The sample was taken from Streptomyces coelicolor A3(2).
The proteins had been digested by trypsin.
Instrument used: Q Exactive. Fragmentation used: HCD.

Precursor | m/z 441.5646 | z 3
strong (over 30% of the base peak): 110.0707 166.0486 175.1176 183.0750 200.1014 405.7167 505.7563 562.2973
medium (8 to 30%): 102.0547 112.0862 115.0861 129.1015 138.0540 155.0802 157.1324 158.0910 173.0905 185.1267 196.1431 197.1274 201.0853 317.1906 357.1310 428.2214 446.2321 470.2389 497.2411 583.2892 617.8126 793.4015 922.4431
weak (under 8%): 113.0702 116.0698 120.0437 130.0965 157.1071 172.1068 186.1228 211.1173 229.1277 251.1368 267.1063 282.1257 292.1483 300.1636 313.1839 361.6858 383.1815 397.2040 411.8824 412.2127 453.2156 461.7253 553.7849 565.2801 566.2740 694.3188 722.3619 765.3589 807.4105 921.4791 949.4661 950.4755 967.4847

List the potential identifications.
AQLAEARHEAAR - 99%

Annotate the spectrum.
  175.1176 y1
  317.1906 y3
  446.2321 y4
  583.2892 y5
  292.1483 y5(2+)
  405.7167 y7(2+)
  470.2389 y8(2+)
  505.7563 y9(2+)
  562.2973 y10(2+)
  200.1014 b2
  313.1839 b3
  157.1071 y1-H2O
  158.0910 y1-NH3
  229.1277 y2-NH3
  300.1636 y3-NH3
  428.2214 y4-H2O
  565.2801 y5-H2O
  722.3619 y6-NH3
  361.6858 y6-NH3(2+)
  793.4015 y7-NH3
  397.2040 y7-NH3(2+)
  922.4431 y8-NH3
  461.7253 y8-NH3(2+)
  497.2411 y9-NH3(2+)
  553.7849 y10-NH3(2+)
  617.8126 y11-NH3(2+)
  183.0750 b2-NH3
  172.1068 a2
  157.1324 internal-LA-CO
  173.0905 internal-AE-CO
  185.1267 internal-LA
  201.0853 internal-AE
  267.1063 internal-HE
  102.0547 E immonium
  110.0707 H immonium
  112.0862 R-NH3 immonium